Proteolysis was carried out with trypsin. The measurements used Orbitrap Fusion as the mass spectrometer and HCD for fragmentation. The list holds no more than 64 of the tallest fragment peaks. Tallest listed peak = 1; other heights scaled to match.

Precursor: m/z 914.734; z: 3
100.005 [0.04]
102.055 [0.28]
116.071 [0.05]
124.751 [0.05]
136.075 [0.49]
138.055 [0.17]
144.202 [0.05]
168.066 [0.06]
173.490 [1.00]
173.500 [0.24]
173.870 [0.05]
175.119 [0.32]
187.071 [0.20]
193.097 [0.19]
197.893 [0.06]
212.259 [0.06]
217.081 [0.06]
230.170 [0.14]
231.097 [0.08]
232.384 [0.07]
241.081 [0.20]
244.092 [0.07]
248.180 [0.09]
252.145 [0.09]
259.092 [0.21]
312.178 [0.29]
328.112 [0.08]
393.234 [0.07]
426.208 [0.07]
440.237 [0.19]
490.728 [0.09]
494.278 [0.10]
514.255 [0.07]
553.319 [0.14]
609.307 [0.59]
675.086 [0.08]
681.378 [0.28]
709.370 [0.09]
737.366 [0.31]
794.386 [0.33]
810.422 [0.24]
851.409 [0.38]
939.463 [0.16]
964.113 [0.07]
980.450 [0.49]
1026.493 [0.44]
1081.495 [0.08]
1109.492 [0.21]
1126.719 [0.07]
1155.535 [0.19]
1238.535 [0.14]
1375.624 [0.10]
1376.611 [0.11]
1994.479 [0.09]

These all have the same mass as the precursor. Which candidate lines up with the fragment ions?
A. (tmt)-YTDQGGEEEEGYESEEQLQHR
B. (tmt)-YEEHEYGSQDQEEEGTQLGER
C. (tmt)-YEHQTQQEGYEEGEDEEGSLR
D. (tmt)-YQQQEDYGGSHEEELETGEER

A

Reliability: almost certain
Peaks accounted for: 102.055 -> immonium E; 136.075 -> immonium Y; 175.119 -> y1; 187.071 -> GE internal; 217.081 -> TD internal; 230.170 -> whole tag; 231.097 -> EE-28 internal; 241.081 -> EE-18 internal; 244.092 -> DQ internal; 259.092 -> EE internal; 312.178 -> y2; 393.234 -> b1; 440.237 -> y3; 494.278 -> b2; 553.319 -> y4; 609.307 -> b3; 681.378 -> y5; 709.370 -> a4; 737.366 -> b4; 794.386 -> b5; 810.422 -> y6; 851.409 -> b6; 939.463 -> y7; 980.450 -> b7; 1026.493 -> y8; 1081.495 -> a8; 1109.492 -> b8; 1155.535 -> y9; 1238.535 -> b9; 1375.624 -> y11